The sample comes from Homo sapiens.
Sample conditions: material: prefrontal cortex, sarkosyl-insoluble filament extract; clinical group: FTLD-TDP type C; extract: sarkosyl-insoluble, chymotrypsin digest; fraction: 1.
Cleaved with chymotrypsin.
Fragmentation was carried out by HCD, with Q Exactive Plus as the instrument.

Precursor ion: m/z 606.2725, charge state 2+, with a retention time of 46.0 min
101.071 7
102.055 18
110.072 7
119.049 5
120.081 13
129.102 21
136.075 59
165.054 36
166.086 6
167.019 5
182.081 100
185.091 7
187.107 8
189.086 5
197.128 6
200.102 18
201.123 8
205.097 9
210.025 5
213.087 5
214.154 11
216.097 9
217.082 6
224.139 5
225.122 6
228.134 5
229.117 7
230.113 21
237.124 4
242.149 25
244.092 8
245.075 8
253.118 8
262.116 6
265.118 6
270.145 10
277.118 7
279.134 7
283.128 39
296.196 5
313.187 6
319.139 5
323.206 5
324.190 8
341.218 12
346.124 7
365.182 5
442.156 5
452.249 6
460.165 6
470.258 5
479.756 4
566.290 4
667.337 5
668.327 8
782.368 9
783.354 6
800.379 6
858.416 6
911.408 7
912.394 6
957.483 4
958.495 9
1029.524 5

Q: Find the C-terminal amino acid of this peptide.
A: Residue: tyrosine (Y).

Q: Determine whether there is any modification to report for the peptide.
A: No.

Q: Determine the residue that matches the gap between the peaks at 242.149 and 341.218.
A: The separation is 99.069, consistent with valine (V) at residue mass 99.068.

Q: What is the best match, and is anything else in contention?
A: QLVENTDETY
Posterior probability: 99%
Close rivals: none found

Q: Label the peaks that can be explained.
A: 101.071: a_1 | 102.055: E immonium | 136.075: Y immonium | 182.081: y_1 | 189.086: internal TD-CO | 201.123: internal VE-CO | 214.154: a_2 | 216.097: internal NT | 217.082: internal TD | 224.139: b_2-H2O | 225.122: b_2-NH3 | 229.117: internal VE | 242.149: b_2 | 244.092: internal EN | 245.075: internal DE | 265.118: y_2-H2O | 283.128: y_2 | 323.206: b_3-H2O | 324.190: b_3-NH3 | 341.218: b_3 | 346.124: internal TDE | 452.249: b_4-H2O | 460.165: internal ENTD | 470.258: b_4 | 566.290: b_5-H2O | 667.337: b_6-H2O | 668.327: b_6-NH3 | 782.368: b_7-H2O | 783.354: b_7-NH3 | 800.379: b_7 | 911.408: b_8-H2O | 912.394: b_8-NH3

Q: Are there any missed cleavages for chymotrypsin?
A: 1, C-terminal to L2.

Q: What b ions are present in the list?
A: b2, b3, b4 and b7.